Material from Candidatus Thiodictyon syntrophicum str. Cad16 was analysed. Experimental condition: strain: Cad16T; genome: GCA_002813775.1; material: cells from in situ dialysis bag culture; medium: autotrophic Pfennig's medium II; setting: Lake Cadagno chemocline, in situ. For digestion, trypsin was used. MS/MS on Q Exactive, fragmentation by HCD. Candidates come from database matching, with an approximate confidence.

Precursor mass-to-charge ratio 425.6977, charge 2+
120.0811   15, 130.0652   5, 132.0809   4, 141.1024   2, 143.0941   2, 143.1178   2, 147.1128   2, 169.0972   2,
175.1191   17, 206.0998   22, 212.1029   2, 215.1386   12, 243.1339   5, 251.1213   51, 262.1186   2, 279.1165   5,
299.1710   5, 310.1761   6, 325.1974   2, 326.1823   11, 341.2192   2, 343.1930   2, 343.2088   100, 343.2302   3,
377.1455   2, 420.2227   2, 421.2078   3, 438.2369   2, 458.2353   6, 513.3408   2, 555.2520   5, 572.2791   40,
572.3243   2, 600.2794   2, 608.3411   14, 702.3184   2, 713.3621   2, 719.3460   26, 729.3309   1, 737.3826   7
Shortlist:
  MFNDPAR, very high
Calculated monoisotopic mass: 849.3803 Da | Precursor mass error: +0.6 ppm | Matched intensity: 72% | Bonds covered: 5 of 6 | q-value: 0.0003 | Residues whose order the peaks leave open: P5-A6
Assigned peaks:
175.1191  y1
343.2088  y3
458.2353  y4
572.2791  y5
719.3460  y6
279.1165  b2
325.1974  y3-H2O
326.1823  y3-NH3
555.2520  y5-NH3
702.3184  y6-NH3
251.1213  a2
141.1024  int. PA-CO
169.0972  int. PA
262.1186  int. FN
377.1455  int. FND
120.0811  immonium F